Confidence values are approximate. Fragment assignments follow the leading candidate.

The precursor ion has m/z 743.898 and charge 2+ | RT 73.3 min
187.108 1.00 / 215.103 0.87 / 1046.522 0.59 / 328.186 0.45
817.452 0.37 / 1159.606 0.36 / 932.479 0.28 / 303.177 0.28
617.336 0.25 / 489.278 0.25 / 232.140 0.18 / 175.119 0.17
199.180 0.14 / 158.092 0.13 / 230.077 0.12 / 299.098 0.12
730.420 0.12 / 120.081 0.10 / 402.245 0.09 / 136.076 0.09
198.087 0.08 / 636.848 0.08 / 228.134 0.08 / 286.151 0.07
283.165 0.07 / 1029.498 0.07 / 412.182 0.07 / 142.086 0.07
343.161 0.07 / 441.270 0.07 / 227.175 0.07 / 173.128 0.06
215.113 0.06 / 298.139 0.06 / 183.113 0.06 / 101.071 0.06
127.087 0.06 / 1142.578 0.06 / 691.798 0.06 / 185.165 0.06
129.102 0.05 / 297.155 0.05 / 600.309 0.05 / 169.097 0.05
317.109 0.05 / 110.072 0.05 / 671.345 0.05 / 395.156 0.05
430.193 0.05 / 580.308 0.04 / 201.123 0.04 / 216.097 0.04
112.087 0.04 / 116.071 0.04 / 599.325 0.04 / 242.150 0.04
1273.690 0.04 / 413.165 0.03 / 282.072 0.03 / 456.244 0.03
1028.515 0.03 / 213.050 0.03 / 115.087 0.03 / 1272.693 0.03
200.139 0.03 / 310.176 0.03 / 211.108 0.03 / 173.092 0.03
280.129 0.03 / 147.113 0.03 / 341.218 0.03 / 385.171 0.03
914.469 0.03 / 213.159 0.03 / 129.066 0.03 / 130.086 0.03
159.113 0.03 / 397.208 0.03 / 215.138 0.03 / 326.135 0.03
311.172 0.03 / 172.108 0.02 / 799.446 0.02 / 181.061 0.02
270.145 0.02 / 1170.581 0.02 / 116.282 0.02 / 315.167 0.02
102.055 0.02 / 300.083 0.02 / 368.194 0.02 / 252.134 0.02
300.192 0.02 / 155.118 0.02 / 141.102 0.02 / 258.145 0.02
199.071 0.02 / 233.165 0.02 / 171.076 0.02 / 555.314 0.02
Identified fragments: {"175.12": "y1", "232.14": "y2", "303.18": "y3", "402.25": "y4", "489.28": "y5", "617.34": "y6", "730.42": "y7", "817.45": "y8", "932.48": "y9", "1046.52": "y10", "1159.61": "y11", "580.31": "y11 2+", "1272.69": "y12", "636.85": "y12 2+", "215.10": "b2", "328.19": "b3", "441.27": "b4", "555.31": "b5", "158.09": "y1-NH3", "215.11": "y2-NH3", "286.15": "y3-NH3", "599.33": "y6-H2O", "600.31": "y6-NH3", "799.45": "y8-H2O", "914.47": "y9-H2O", "1028.52": "y10-H2O", "1029.50": "y10-NH3", "1142.58": "y11-NH3", "310.18": "b3-H2O", "187.11": "a2", "300.19": "a3", "129.07": "AG internal", "173.13": "SI-CO internal", "183.11": "SI-H2O internal", "185.17": "VI-CO internal", "198.09": "QS-H2O internal", "199.18": "IL-CO internal", "200.14": "LN-CO internal", "201.12": "SI internal", "213.16": "VI internal", "216.10": "QS internal", "227.18": "IL internal", "228.13": "LN internal", "230.08": "ND internal", "242.15": "IQ internal", "258.15": "SVA internal", "297.16": "QSV-H2O internal", "299.10": "NDS-H2O internal", "315.17": "QSV internal", "317.11": "NDS internal", "341.22": "ILN internal", "343.16": "LND internal", "430.19": "LNDS internal", "456.24": "ILND internal", "101.07": "imm(Q)", "112.09": "imm(R-NH3)", "1273.69": "y12 13C"}
Peptide call: DVILNDSIQSVAGR
Confidence: high, 99%
Mods: none; Formula: C62H107N19O23; Explained intensity: 82%; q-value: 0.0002

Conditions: The material is from Brugia malayi. Sample conditions: material: microfilariae; time: microfilariae; treatment: PNGase F deglycosylation in 18O water; extract: total tryptic peptides (no enrichment). Enzyme used for proteolysis: trypsin. Instrument and fragmentation method: Q Exactive, HCD.